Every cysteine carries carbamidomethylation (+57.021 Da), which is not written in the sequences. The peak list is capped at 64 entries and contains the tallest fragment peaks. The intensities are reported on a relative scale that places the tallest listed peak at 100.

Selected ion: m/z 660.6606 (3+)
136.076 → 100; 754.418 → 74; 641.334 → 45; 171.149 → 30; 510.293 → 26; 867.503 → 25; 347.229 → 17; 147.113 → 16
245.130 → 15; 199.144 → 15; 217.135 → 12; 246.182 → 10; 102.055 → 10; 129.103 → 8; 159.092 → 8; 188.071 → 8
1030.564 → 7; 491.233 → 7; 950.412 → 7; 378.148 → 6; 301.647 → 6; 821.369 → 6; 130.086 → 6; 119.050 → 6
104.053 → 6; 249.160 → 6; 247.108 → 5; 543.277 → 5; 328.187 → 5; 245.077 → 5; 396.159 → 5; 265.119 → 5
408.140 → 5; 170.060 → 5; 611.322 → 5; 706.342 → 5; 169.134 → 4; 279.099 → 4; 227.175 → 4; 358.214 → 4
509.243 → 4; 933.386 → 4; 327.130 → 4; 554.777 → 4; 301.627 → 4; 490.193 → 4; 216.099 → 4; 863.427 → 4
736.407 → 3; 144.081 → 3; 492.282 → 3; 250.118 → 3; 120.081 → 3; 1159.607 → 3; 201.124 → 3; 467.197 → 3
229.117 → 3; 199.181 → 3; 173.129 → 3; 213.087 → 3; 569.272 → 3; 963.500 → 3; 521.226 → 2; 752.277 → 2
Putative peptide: VVETNYDEYILMYTVK - 99%
Formula: C91H138N18O29S | Calculated mass: 1978.9598 Da | Mass error: +0.1 ppm | Intensity explained: 85% | Order not fixed by the main ion series: T4-N5
Fragment annotation:
immonium E	102.06
immonium M	104.05
y1-H2O	129.10
y1-NH3	130.09
immonium Y	136.08
y1	147.11
a2	171.15
internal TV-CO	173.13
b2	199.14
internal IL-CO	199.18
internal TV	201.12
internal TN	216.10
internal LM-CO	217.14
internal IL	227.18
internal VE	229.12
internal DE	245.08
internal LM	245.13
y2	246.18
internal YT-H2O	247.11
internal YT	265.12
internal YD	279.10
b3	328.19
y3	347.23
internal ILM	358.21
internal MYT-H2O	378.15
internal MYT	396.16
internal YDE	408.14
y4-H2O	492.28
internal LMYT	509.24
y4	510.29
internal DEYI	521.23
b5	543.28
y5	641.33
b6	706.34
y6-H2O	736.41
y6	754.42
b7	821.37
y7	867.50
b8-NH3	933.39
b8	950.41
y8	1030.56
y9	1159.61

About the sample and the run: In terms of species, the sample is from Xenopus laevis. The sample: material: calvaria bone (frontoparietal); time: stage NF60 (metamorphic tadpole). The sample was digested using trypsin. The mass spectrometer used for acquisition was Q Exactive HF-X. These are deconvoluted peaks, so an ion of higher charge, the precursor included, can appear at its 1+ m/z.